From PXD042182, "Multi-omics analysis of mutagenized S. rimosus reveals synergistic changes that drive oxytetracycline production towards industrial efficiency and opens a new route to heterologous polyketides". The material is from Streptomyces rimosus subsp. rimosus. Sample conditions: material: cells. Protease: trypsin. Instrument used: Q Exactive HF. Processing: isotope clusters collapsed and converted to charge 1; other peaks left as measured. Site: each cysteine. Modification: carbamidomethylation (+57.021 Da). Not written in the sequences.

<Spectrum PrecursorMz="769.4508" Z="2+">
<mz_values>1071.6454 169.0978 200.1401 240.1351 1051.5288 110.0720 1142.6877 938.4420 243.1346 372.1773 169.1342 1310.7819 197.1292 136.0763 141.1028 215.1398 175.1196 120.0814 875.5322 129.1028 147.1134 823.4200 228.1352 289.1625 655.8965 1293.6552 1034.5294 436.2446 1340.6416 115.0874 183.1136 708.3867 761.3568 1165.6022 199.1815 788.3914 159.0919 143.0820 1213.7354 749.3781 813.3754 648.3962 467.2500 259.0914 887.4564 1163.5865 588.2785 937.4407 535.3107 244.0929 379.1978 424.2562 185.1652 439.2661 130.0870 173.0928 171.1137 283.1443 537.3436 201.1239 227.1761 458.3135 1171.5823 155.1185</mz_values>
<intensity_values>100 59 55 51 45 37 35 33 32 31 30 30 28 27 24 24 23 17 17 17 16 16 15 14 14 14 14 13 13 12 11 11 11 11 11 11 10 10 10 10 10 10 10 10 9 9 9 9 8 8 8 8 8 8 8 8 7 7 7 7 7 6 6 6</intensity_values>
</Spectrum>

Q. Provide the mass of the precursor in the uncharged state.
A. The expression (m/z − 1.00728) × 2 evaluates to 1536.887 Da.

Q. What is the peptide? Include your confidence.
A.
1. NLPAAPVNLLVTTSK (prob. 99%)

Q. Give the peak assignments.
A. 147.1134 [y1+], 436.2446 [y4+], 535.3107 [y5+], 648.3962 [y6+], 875.5322 [y8+], 1071.6454 [y10+], 1142.6877 [y11+], 1213.7354 [y12+], 1310.7819 [y13+], 655.8965 [y13++], 228.1352 [b2+], 129.1028 [y1-H2O+], 130.0870 [y1-NH3+], 379.1978 [b4-NH3+], 200.1401 [a2+], 240.1351 [int. PAA], 424.2562 [int. PVNL], 537.3436 [int. PVNLL]